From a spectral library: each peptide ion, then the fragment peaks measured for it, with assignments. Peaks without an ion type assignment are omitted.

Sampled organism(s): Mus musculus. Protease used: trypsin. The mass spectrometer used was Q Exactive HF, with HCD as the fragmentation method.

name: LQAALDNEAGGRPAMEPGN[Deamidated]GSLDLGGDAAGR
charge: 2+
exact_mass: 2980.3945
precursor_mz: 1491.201
moz: [175.118, 232.139, 242.149, 303.175, 313.184, 374.213, 384.228, 471.228, 472.215, 489.238, 546.262, 586.260, 603.280, 716.364, 814.369, 831.392, 944.479, 999.962, 1028.471, 1063.991, 1070.502, 1088.527, 1128.519, 1177.020, 1185.541, 1196.598, 1203.551, 1340.601, 1357.629, 1468.682, 1482.199, 1486.681, 1495.703, 1596.762, 1624.767, 1785.812, 1876.850, 1893.878, 2266.041, 2608.188]
rel: [54, 19, 22, 19, 23, 538, 16, 15, 16, 14, 16, 15, 36, 625, 19, 33, 14, 19, 18, 82, 23, 999, 71, 33, 396, 68, 23, 17, 203, 18, 92, 16, 16, 24, 146, 73, 21, 513, 157, 65]
ann: ["y1", "y2", "b2", "y3", "b3", "y4", "b4", "y5-H2O", "y5-NH3", "y5", "y6", "y7-NH3", "y7", "y8", "y9-NH3", "y9", "y10", "y21^2+", "y22^2+", "y23^2+", "y12-H2O", "y12", "y24^2+", "y25-NH3^2+", "y25^2+", "b12", "y13", "y15-NH3", "y15", "y16-H2O", "parent-H2O^2+", "y16", "b15", "a16", "b16", "y19", "b19-NH3", "b19", "b23", "b27"]
How sure: confident